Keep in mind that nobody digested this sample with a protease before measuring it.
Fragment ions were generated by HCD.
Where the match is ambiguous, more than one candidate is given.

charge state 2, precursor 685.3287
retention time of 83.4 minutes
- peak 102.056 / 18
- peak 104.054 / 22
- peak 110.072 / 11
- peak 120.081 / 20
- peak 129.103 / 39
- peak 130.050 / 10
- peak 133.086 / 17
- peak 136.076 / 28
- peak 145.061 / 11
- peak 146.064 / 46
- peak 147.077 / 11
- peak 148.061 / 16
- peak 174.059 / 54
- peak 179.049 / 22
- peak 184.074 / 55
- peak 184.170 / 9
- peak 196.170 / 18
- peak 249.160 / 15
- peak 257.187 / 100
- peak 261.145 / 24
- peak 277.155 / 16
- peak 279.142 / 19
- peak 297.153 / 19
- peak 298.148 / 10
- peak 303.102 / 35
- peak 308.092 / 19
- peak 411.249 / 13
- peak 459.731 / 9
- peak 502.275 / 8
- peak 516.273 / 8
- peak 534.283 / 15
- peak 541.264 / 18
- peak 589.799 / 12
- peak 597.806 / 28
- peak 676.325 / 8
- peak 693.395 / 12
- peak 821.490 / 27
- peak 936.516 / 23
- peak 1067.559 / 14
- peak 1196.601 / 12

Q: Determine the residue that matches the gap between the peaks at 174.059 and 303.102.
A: Here the gap is 129.043, a match for glutamate (E) with its residue mass of 129.043.

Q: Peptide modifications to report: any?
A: Yes. Reportable: acetylation on the N-terminus.

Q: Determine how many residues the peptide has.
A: Peptide length = 10 residues.

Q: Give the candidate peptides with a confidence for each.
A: [Acetyl]-MEMDKRIYLE
Chance of being right: 99%

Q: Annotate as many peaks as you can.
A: b1 at 174.059, a1 at 146.064, b2 at 303.102, Y immonium at 136.076, y6 at 821.490, y2 at 261.145, y7 at 936.516, M immonium at 104.054, E immonium at 102.056, y1 at 148.061, internal-IY at 277.155, internal-IY-CO at 249.160, y8(2+) at 534.283, y8 at 1067.559, y6(2+) at 411.249, y9 at 1196.601, y5 at 693.395, y9-H2O(2+) at 589.799, y1-H2O at 130.050, p-H2O(2+) at 676.325

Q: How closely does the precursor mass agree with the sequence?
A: Calculated m/z 685.3282 implies an error of +0.8 ppm.

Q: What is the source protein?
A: Acidic leucine-rich nuclear phosphoprotein 32 family member A (Anp32a, O35381), residues 1 to 10.